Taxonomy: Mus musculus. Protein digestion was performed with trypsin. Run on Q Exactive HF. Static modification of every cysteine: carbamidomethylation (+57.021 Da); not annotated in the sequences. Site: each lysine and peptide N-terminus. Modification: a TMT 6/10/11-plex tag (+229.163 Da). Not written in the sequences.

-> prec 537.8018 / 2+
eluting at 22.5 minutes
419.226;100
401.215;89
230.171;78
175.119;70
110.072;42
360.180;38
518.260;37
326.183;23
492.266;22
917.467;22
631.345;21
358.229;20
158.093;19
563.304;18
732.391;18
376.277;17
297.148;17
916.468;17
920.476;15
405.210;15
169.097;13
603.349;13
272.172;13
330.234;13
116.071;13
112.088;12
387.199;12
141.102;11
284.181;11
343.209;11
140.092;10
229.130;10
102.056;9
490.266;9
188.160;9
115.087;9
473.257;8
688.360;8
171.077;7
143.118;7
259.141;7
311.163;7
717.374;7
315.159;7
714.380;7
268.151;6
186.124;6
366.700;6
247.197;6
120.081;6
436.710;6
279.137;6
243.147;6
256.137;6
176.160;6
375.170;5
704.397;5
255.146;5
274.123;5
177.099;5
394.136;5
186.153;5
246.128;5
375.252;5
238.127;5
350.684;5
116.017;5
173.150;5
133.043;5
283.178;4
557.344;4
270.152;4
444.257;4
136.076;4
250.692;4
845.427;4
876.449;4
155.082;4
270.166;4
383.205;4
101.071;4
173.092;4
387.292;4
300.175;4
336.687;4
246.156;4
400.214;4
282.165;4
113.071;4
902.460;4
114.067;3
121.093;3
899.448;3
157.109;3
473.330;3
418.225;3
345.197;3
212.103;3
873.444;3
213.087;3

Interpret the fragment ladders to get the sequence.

For precursor m/z 537.8018 and charge 2+: neutral mass 1073.589 Da.

y ladder as read from the C-terminus, with water plus a proton (19.018) as the base:
y1 175.119: +156.101 = R
y2 246.156: +71.037 = A
y3 343.209: +97.053 = P
y4 444.257: +101.048 = T
y5 557.344: +113.087 = L/I
y6 717.374: +160.030 = C(+57.02)
Interval from the last y ion to the full peptide (MH+): 357.22 = Q with the terminal +229.16

b series read N-terminus first; origin at a proton (1.007):
b1 358.229: +357.222 = Q with the terminal +229.16
b2 518.260: +160.031 = C(+57.02)
b3 631.345: +113.085 = L/I
b4 732.391: +101.046 = T
Delta (MH+ - H2O - last b): 324.19 = an open gap

The match is QCLTPAR (calculated mass 1073.585 Da). Caveat: nothing in these steps tells L from I.

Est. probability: 0.99
Explained peaks:
101.071	imm(Q)
112.088	imm(R-NH3)
133.043	imm(C(cam))
157.109	y1-H2O
158.093	y1-NH3
175.119	y1
229.130	y2-NH3
230.171	intact tag
246.156	y2
270.166	y5-H2O²⁺
326.183	y3-NH3
330.234	a1
343.209	y3
358.229	b1
375.170	internal CLT
444.257	y4
490.266	a2
518.260	b2
557.344	y5
603.349	a3
631.345	b3
704.397	a4
714.380	b4-H2O
717.374	y6
732.391	b4